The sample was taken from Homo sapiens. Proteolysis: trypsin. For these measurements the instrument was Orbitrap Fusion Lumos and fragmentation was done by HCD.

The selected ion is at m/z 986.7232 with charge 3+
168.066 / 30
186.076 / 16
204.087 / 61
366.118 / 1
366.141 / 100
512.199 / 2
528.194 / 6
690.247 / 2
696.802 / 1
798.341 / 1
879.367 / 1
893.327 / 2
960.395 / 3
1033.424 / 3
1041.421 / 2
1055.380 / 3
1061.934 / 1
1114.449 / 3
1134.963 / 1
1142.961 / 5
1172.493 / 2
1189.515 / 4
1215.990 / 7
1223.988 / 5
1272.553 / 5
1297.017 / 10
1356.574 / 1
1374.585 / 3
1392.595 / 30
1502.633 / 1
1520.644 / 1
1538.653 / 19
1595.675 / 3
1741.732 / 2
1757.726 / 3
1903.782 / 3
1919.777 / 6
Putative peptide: no confident match
Measured neutral mass: 2957.148 Da